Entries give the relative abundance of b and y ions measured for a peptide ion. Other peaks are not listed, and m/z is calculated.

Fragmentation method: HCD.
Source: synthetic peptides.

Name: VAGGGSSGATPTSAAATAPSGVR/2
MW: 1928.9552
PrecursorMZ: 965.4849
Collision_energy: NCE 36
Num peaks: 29
171.11 5 b2
175.12 7 y1
228.13 1 b3
274.19 1 y2
285.16 1 b4
331.21 2 y3
342.18 2 b5
418.24 1 y4
515.29 25 y5
573.26 2 b8
586.33 13 y6
593.31 1 y13 2+
643.84 1 y14 2+
644.30 2 b9
687.38 11 y7
745.35 2 b10
758.42 14 y8
829.45 14 y9
900.49 10 y10
987.52 12 y11
1088.57 6 y12
1185.62 100 y13
1286.67 21 y14
1357.71 7 y15
1414.73 13 y16
1501.76 8 y17
1588.79 2 y18
1645.81 1 y19
1759.86 1 y21

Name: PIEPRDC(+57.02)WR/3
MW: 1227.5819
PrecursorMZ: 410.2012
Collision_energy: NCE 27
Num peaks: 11
175.12 4 y1
211.14 9 b2
340.19 5 b3
354.69 1 b6 2+
361.20 1 y2
396.68 1 y5 2+
445.21 99 y6 2+
509.73 41 y7 2+
521.23 5 y3
566.27 100 y8 2+
636.26 2 y4

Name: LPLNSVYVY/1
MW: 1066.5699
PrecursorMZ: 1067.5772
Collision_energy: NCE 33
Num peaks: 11
182.08 2 y1
211.14 100 b2
281.15 7 y2
324.23 32 b3
438.27 64 b4
444.21 3 y3
525.30 56 b5
624.37 29 b6
787.43 13 b7
886.50 3 b8
954.49 1 y8

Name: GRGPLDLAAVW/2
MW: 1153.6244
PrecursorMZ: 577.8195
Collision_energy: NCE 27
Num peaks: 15
205.10 55 y1
304.17 27 y2
355.20 2 b7 2+
368.20 1 b4
375.20 1 y3
390.72 22 b8 2+
426.24 33 b9 2+
446.24 1 y4
475.77 6 b10 2+
481.29 2 b5
596.32 8 b6
709.40 5 b7
780.44 18 b8
851.47 100 b9
950.54 79 b10

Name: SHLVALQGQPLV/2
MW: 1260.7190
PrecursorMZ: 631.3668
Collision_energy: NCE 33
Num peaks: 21
118.09 2 y1
225.10 18 b2
231.17 16 y2
311.19 5 b6 2+
328.22 100 y3
338.18 32 b3
375.22 16 b7 2+
403.73 10 b8 2+
437.25 30 b4
456.28 1 y4
467.76 6 b9 2+
508.29 44 b5
513.30 1 y5
516.29 10 b10 2+
572.83 1 b11 2+
621.37 41 b6
641.36 1 y6
749.43 23 b7
806.45 13 b8
934.51 47 b9
1144.65 1 b11

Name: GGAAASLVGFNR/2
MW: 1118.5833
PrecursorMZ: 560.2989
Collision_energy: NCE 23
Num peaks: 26
115.05 1 b2
175.12 3 y1
186.09 21 b3
257.12 41 b4
289.16 9 y2
328.16 50 b5
353.21 1 y6 2+
396.72 2 y7 2+
415.19 14 b6
432.24 2 y8 2+
436.23 15 y3
467.76 7 y9 2+
493.25 100 y4
503.28 3 y10 2+
528.28 22 b7
531.79 1 y11 2+
592.32 87 y5
627.35 21 b8
684.37 4 b9
705.40 31 y6
792.44 73 y7
831.44 2 b10
863.47 42 y8
934.51 7 y9
945.48 1 b11
1005.55 1 y10

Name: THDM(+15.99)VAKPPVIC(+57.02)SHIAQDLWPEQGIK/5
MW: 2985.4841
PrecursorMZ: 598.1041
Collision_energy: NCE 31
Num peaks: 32
147.11 11 y1
239.11 16 b2
260.20 3 y2
317.22 4 y3
336.19 37 y6 2+
354.14 4 b3
429.23 2 y7 2+
445.28 8 y4
448.72 4 b8 2+
501.18 2 b4
512.27 1 y13 3+
530.59 4 b14 3+
543.28 1 y9 2+
546.78 5 b10 2+
568.28 8 b15 3+
574.32 9 y5
591.96 11 b16 3+
600.24 4 b5
603.32 4 b11 2+
634.65 10 b17 3+
665.34 3 y17 3+
671.37 100 y6
672.99 93 b18 3+
699.37 6 y12 2+
710.69 4 b19 3+
795.38 7 b14 2+
799.38 6 b7
851.92 3 b15 2+
857.45 9 y7
887.44 4 b16 2+
1008.99 10 b18 2+
1065.53 2 b19 2+

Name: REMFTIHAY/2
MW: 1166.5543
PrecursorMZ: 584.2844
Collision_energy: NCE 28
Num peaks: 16
182.08 3 y1
253.12 7 y2
286.15 1 b2
333.16 1 b5 2+
390.18 17 y3
417.19 1 b3
458.23 100 b7 2+
493.75 64 b8 2+
503.26 5 y4
564.26 1 b4
604.31 1 y5
665.31 8 b5
778.39 66 b6
915.45 10 b7
986.49 1 b8
1011.46 1 y8

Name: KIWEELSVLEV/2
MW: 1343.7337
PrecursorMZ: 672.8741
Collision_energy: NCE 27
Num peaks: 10
118.09 13 y1
247.13 20 y2
360.21 15 y3
443.74 6 b7 2+
686.35 7 b5
799.43 19 b6
886.47 30 b7
985.54 100 b8
1098.62 55 b9
1227.66 15 b10

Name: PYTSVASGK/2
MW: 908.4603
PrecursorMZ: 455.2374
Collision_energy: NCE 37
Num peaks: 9
147.11 41 y1
204.13 45 y2
261.12 38 b2
291.17 100 y3
362.20 74 y4
461.27 16 y5
548.30 29 y6
649.35 64 y7
812.41 40 y8

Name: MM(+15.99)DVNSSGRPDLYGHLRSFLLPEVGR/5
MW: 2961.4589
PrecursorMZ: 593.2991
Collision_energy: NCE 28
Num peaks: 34
166.11 1 y3 2+
175.12 2 y1
232.14 4 y2
279.08 9 b2
279.16 88 y5 2+
331.21 16 y3
335.70 3 y6 2+
394.11 5 b3
460.25 16 y4
475.28 1 y12 3+
493.18 4 b4
497.71 1 b9 2+
557.30 100 y5
559.58 1 b15 3+
603.75 2 b11 2+
607.22 1 b5
643.88 2 y11 2+
657.03 1 y17 3+
660.29 2 b12 2+
670.39 3 y6
678.32 1 b18 3+
712.41 1 y12 2+
727.34 20 b19 3+
740.92 3 y13 2+
757.08 3 y20 3+
765.03 41 b20 3+
786.09 5 y21 3+
802.73 9 b21 3+
822.45 1 y14 2+
824.10 9 y22 3+
857.13 2 y23 3+
895.47 1 y24 3+
1090.50 2 b19 2+
1147.05 4 b20 2+

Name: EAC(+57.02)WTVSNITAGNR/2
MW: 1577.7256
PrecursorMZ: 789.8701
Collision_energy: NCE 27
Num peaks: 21
175.12 4 y1
201.09 2 b2
289.16 2 y2
346.18 16 y3
361.12 31 b3
417.22 17 y4
518.27 35 y5
547.20 4 b4
609.81 2 y11 2+
631.35 12 y6
648.24 7 b5
689.83 11 y12 2+
725.35 2 y13 2+
745.40 23 y7
747.31 4 b6
832.43 100 y8
931.50 56 y9
1032.54 79 y10
1061.47 4 b9
1218.62 34 y11
1378.65 3 y12

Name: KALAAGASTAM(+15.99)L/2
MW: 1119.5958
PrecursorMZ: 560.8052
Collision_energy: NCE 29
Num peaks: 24
132.10 13 y1
200.14 5 b2
279.14 100 y2
292.18 2 b7 2+
313.22 10 b3
335.70 1 b8 2+
350.17 17 y3
384.26 17 b4
386.22 6 b9 2+
421.74 18 b10 2+
451.22 5 y4
455.30 19 b5
495.26 11 b11 2+
512.32 5 b6
538.25 5 y5
583.36 21 b7
666.31 4 y7
670.39 9 b8
737.35 4 y8
771.44 18 b9
808.39 2 y9
842.47 69 b10
921.47 1 y10
989.51 15 b11